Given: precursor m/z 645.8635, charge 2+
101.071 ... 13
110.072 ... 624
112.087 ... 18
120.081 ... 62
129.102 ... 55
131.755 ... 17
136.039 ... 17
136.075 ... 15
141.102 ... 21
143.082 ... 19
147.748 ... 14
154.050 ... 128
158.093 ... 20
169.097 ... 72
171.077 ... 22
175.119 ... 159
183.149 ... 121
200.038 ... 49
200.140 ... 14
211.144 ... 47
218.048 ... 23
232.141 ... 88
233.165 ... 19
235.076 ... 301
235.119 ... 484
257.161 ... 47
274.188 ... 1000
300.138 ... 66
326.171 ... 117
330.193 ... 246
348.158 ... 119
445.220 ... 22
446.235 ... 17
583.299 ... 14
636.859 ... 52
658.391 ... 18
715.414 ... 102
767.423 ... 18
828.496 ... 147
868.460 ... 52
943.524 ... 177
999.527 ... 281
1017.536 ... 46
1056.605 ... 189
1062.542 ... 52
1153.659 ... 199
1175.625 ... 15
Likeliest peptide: HPLDLGLVGDVR
How sure: 0.99
Lower-ranked matches: none close
Calculated mass: 1289.7092 Da
Precursor error: +2.5 ppm
Backbone bonds with an ion: 9 of 11
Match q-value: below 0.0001
Protein match: Pyruvate dehydrogenase [ubiquinone] (poxB, A0A4Y4B5I4)
Ion assignments: 274.188 is y2; 110.072 is Imm-H; 235.119 is b2; 999.527 is b10-H2O; 330.193 is b3-H2O; 1153.659 is y11; 1056.605 is y10; 943.524 is y9; 175.119 is y1; 828.496 is y8; 183.149 is int. PL-CO; 326.171 is int. PLD; 715.414 is y7; 636.859 is p-H2O++; 257.161 is y2-NH3; 211.144 is int. PL; 1017.536 is b10; 445.220 is b4-H2O; 158.093 is y1-NH3; 658.391 is y6; 112.087 is Imm-R-NH3; 446.235 is y4

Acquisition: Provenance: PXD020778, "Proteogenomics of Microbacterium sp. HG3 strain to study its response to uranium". Sample source (organism): Microbacterium sp. Sample details: strain: HG3. Digestion enzyme: trypsin. Spectra from Q Exactive HF.